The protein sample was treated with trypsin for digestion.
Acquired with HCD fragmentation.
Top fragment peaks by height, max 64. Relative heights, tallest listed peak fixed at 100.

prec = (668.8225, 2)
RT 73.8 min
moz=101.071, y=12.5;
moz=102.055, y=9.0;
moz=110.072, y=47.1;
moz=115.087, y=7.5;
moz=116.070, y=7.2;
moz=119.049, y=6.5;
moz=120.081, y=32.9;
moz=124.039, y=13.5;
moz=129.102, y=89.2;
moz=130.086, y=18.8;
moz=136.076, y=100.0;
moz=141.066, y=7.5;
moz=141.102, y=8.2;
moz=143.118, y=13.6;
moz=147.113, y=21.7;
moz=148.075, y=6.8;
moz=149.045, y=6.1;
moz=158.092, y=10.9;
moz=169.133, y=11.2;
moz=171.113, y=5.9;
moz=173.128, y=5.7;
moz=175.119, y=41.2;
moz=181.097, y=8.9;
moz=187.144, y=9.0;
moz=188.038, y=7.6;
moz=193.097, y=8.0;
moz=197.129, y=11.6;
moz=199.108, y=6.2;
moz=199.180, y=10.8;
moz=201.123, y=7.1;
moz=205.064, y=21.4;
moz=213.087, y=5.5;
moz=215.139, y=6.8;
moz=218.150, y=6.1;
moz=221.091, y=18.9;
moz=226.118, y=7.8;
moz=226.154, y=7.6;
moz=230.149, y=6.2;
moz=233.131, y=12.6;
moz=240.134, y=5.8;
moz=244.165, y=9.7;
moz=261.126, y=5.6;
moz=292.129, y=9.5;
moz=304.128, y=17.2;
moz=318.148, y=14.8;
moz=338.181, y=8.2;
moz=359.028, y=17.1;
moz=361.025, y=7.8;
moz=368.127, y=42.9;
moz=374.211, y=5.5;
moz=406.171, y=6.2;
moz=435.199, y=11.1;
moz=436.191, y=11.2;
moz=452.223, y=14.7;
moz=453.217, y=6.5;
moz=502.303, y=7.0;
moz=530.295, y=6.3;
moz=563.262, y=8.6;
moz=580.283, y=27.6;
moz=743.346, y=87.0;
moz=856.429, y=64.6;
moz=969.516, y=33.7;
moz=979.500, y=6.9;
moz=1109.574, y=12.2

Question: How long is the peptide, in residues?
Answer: 10 amino acid residues.

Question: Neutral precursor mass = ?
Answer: The m/z less the proton mass (1.00728), all multiplied by 2, is 1335.630 Da.

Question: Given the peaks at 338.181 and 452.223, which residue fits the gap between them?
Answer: The two peaks differ by 114.042; this matches asparagine (N), residue mass 114.043.

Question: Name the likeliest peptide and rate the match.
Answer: YGM(ox)LLYQNYR (secure)

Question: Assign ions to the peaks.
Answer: 175.119: y1, 338.181: y2, 452.223: y3, 580.283: y4, 743.346: y5, 856.429: y6, 969.516: y7, 221.091: b2, 368.127: b3, 158.092: y1-NH3, 435.199: y3-NH3, 563.262: y4-NH3, 1109.574: y9-CH4SO, 304.128: b3-CH4SO, 530.295: b5-CH4SO, 193.097: a2, 205.064: internal GM(ox), 233.131: internal M(ox)L-CO, 261.126: internal M(ox)L, 292.129: internal YQ, 318.148: internal GM(ox)L, 374.211: internal M(ox)LL, 406.171: internal YQN, 101.071: imm. Q, 136.076: imm. Y

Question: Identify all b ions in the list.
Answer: b2 and b3.

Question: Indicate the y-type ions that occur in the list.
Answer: y1, y2, y3, y4, y5, y6 and y7.

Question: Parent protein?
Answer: Growth factor receptor-bound protein 10 (GRB10, Q13322), residues 399 to 408.

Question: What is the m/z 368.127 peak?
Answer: The peak at m/z 368.127 is b3: the first 3 residues (YGM), charge 1+.